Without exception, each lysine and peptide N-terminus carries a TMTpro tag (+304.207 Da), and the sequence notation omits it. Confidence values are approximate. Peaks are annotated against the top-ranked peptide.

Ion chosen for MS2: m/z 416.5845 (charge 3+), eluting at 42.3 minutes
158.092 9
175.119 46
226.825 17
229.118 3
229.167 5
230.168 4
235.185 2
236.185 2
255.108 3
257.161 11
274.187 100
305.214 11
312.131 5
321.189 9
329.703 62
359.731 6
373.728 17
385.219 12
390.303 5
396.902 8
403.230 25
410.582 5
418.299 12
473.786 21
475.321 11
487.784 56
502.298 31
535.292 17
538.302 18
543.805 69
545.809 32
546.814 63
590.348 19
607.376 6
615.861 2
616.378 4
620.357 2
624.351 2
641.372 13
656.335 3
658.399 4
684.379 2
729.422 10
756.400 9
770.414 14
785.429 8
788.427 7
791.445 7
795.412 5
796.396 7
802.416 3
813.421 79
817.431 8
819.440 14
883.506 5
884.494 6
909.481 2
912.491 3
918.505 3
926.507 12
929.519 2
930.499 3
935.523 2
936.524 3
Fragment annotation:
175.119	y1
274.187	y2
403.230	y3
502.298	y4
658.399	y5
329.703	y5++
418.299	b1
475.321	b2
590.348	b3
373.728	b4++
487.784	b6++
158.092	y1-NH3
257.161	y2-NH3
385.219	y3-H2O
641.372	y5-NH3
321.189	y5-NH3++
756.400	y6-NH3
813.421	y7-NH3
729.422	b4-NH3
390.303	a1
410.582	p-H2O+++
229.118	internal VE
305.214	intact tag
Interpretation: LGDRVEVR
Estimated confidence: 99%
Also possible: none found
PTMs: only the fixed ones; Calculated monoisotopic mass: 1246.7318 Da; Error: -0.1 ppm; Explained intensity: 58%; Observed mass: 1246.732 Da; Residues the ladder does not order: none

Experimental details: Proteins were proteolysed with trypsin. Measured on Orbitrap Fusion Lumos.